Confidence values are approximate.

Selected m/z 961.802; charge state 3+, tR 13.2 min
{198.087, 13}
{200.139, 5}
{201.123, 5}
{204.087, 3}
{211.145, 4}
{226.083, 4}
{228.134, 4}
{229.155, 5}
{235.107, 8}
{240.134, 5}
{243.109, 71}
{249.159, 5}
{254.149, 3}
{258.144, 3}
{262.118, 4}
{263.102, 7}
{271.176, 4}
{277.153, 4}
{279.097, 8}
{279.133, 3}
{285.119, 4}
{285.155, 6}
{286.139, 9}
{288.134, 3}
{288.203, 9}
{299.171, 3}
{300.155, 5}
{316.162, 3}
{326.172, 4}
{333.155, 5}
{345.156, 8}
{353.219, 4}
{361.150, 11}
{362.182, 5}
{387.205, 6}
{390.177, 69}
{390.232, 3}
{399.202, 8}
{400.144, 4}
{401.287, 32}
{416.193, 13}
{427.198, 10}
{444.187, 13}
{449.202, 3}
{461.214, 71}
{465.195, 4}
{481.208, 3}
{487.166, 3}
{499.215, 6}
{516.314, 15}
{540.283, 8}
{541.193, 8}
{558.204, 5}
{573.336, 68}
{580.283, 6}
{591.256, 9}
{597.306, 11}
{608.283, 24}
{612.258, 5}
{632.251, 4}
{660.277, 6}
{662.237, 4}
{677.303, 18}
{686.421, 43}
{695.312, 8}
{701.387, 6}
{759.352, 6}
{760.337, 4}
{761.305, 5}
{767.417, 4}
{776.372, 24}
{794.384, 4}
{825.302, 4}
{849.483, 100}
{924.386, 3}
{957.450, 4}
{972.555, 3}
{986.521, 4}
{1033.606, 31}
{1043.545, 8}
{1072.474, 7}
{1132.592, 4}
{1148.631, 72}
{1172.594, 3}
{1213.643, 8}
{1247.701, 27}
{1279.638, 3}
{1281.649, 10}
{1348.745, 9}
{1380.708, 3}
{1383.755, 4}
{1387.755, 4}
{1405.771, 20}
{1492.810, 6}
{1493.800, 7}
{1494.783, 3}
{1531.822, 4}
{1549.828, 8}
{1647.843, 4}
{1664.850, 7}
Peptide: [+57.0215]-ANFAFSVYDFDGSGTVDAIYLGDLLR
Probability: 75%
Fragment assignments: y2 (288.203), y3 (401.287), y4 (516.314), y5 (573.336), y6 (686.421), y7 (849.483), y9 (1033.606), y10 (1148.631), y11 (1247.701), y12 (1348.745), y13 (1405.771), y14 (1492.810), y15 (1549.828), y16 (1664.850), b2 (243.109), b3 (390.177), b4 (461.214), b5 (608.283), b6 (695.312), b7 (794.384), b8 (957.450), b9 (1072.474), y2-NH3 (271.176), y13-H2O (1387.755), y15-H2O (1531.822), b2-NH3 (226.083), b4-NH3 (444.187), b5-NH3 (591.256), b6-H2O (677.303), b7-H2O (776.372), a3 (362.182), internal TV (201.123), internal FS (235.107), internal GTV-H2O (240.134), internal IY-CO (249.159), internal GTV (258.144), internal NF (262.118), internal DF (263.102), internal IY (277.153), internal YD (279.097), internal VDA (286.139), internal DAI (300.155), internal NFA (333.155), internal YLGD (449.202), internal SVYD (465.195), internal YDFD (541.193), y14 isotope (1493.800)

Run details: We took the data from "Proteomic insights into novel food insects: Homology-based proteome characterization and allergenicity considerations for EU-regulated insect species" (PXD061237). The sample: material: dried whole insect powder. Enzyme: trypsin. The measurements were made on Q Exactive HF.